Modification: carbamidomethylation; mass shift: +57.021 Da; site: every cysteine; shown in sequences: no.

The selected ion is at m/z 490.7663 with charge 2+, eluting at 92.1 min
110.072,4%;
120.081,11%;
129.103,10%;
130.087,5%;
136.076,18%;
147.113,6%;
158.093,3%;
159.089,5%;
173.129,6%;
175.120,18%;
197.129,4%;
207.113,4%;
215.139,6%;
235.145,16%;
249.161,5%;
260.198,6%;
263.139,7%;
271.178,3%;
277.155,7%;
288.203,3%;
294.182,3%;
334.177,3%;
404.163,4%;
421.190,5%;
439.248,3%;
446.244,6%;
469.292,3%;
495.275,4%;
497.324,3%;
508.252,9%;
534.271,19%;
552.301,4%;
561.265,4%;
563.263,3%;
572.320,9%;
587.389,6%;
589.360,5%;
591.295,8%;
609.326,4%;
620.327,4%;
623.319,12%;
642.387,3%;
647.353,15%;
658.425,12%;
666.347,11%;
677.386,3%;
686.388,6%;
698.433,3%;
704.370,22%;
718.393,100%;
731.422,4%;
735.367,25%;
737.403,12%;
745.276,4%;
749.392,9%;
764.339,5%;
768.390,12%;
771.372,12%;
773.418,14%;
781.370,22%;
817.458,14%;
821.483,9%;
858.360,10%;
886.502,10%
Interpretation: YVAILMDR (99%)
PTMs: none
Chemical formula: C44H73N11O12S
Calculated monoisotopic mass: 979.5161 Da
Share of listed intensity explained: 36%
Backbone bonds with an ion: 6 of 7
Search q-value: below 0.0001
Protein: Succinate--CoA ligase [ADP-forming] subunit beta, mitochondrial (BN1205_093800, A0A0F7V455)
Precursor neutral mass: 979.518 Da
Order taken from the database: M6-D7
Ions assigned:
ion	m/z
Y immonium	136.076
y1-NH3	158.093
y1	175.120
a2	235.145
b2	263.139
b3	334.177
y3-NH3	404.163
y3	421.190
y4	534.271
y5	647.353
y6	718.393
y7	817.458

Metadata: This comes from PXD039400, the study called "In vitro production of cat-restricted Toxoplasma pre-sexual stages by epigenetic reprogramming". Species in the dataset: Homo sapiens and Toxoplasma gondii RH. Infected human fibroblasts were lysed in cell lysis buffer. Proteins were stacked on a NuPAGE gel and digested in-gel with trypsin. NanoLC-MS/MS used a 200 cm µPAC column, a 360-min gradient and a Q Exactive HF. Sample details: strain: RH AP2XII-1 mAID / AP2XI-2 mAID; material: infected human foreskin fibroblast cells; genotype: AP2XII-1 and AP2XI-2 conditional double knockdown (auxin-inducible degron); treatment: indole-3-acetic acid (AP2 depletion); time: 48 h; medium: DMEM with 10% fetal bovine serum. Protease for the digest: trypsin. The mass spectrometer used for acquisition was Q Exactive HF.